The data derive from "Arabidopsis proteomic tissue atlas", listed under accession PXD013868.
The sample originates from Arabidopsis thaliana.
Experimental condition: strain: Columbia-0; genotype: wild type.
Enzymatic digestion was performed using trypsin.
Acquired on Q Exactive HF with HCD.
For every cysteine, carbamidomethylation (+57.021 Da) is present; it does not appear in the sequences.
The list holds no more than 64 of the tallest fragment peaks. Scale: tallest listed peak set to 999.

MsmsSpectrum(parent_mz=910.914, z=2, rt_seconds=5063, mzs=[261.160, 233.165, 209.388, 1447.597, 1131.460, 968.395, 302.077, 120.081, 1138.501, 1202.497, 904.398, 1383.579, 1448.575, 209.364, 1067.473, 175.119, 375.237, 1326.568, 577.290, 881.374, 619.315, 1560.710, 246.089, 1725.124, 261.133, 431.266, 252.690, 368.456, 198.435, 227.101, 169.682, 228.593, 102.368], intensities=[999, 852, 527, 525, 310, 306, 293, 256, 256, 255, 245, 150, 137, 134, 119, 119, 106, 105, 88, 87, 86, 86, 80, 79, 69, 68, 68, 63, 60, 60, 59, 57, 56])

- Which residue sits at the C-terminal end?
  R (arginine).

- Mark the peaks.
  imm. F 120.081, y1 175.119, a2 233.165, int. GGM 246.089, b2 261.160, y3 375.237, b4 431.266, y5 619.315, y7 881.374, y8-CH4SO 904.398, y8 968.395, y9-CH4SO 1067.473, y9 1131.460, y10-CH4SO 1138.501, y10 1202.497, y12-CH4SO 1326.568, y13-CH4SO 1383.579, y13 1447.597

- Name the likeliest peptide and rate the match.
  LFIGGMAYSM(ox)DEDSLR (almost certain, 99%)

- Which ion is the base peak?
  The peak at m/z 261.160 belongs to b2, i.e. the first 2 residues (LF), charge 1+.

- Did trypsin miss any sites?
  None were missed.

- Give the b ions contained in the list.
  b2 and b4.